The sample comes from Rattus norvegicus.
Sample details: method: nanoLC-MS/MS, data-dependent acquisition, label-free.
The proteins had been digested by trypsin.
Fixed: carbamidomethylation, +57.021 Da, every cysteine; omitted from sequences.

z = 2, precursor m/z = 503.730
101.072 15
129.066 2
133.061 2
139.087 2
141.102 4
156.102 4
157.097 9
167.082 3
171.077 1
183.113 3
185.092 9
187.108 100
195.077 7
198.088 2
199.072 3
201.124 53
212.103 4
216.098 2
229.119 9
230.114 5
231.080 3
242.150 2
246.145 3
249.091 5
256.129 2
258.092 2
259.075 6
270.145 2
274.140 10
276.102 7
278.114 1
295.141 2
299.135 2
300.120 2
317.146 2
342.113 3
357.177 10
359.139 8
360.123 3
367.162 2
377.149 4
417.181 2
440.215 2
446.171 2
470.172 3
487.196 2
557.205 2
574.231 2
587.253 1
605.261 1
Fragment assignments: 187.108 [y2 +PA] | 274.140 [y3 +S] | 229.119 [b2 +DI] | 357.177 [b3 +Q] | 605.261 [b5 +M[Oxidation]T] | 256.129 [y3-18] | 440.215 [b4-64] | 587.253 [b5-18] | 201.124 [a2] | 157.097 [int. SP-28] | 167.082 [int. SP-18] | 185.092 [int. SP] | 198.088 [int. QS-18] | 212.103 [int. TQ-18] | 216.098 [int. QS] | 230.114 [int. TQ] | 231.080 [int. M[Oxidation]T-18] | 242.150 [int. IQ] | 249.091 [int. M[Oxidation]T] | 276.102 [int. QM[Oxidation]] | 299.135 [int. TQS-18] | 317.146 [int. TQS] | 359.139 [int. QM[Oxidation]T-18] | 377.149 [int. QM[Oxidation]T] | 101.072 [immonium Q]
Call: DIQM[Oxidation]TQSPA (prob. 98%)
PTMs: oxidation on M4
Calculated mass: 1005.4437 Da
Share of listed intensity explained: 81%
Bonds covered: 5 of 8
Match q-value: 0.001
Peptide ends: one end was not made by the enzyme
Order taken from the database: D1-I2, M4-T5, P8-A9